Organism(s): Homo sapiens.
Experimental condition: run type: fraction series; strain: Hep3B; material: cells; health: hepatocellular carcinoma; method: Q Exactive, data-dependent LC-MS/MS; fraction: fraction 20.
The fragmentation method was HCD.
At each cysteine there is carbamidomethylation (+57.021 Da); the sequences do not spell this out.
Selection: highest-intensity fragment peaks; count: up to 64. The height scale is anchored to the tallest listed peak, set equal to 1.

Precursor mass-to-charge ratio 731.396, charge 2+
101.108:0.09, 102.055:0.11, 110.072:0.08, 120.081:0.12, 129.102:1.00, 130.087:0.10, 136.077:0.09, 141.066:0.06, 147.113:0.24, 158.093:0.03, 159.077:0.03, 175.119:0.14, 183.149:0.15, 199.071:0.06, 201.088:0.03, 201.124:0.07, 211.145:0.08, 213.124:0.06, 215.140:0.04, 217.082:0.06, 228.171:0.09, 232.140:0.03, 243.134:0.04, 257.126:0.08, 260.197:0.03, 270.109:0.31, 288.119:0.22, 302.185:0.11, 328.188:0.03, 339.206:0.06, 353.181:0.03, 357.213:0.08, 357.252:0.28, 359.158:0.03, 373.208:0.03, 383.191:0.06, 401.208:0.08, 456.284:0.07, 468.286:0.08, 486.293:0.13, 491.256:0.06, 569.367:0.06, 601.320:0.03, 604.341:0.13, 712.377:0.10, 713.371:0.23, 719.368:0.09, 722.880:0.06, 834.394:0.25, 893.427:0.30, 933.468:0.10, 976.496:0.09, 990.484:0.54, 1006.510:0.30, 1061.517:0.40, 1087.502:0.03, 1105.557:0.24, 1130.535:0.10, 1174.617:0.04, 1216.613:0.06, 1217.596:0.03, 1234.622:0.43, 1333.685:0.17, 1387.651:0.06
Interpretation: KVEVLYEDEPLK
Conf.: 99%
Elemental formula: C67H108N14O22
Calculated mass: 1460.7763 Da
Bond coverage: 10 of 11
Protein: Polycomb group RING finger protein 2 (PCGF2, P35227)
Protein positions: 192-203
Precursor neutral mass: 1460.777 Da
Residues the ladder does not order: Y6-E7
Peak assignments:
ion	m/z
y1-H2O	129.10
y10	1234.62
y8	1006.51
y7	893.43
y3	357.25
y1	147.11
y11	1333.69
y4	486.29
Imm-E	102.06
y1-NH3	130.09
Imm-Y	136.08
b8	976.50
b2	228.17
a1	101.11
b3	357.21
b2-NH3	211.15
y4-H2O	468.29
b4	456.28
b5	569.37
b3-H2O	339.21
precursor-NH3^2	722.88
y10-H2O	1216.61
y5	601.32
y2	260.20
y10-NH3	1217.60
internal VEV	328.19
Probable co-eluting peptide: ASEIAGVDDLGTTGR, 2+, precursor 731.36. Ions: b2 159.08, y1 175.12, y2 232.14, b3 288.12, y5 491.26, y6 604.34, y7 719.37, y8 834.39, y9 933.47, y10 990.48, y11 1061.52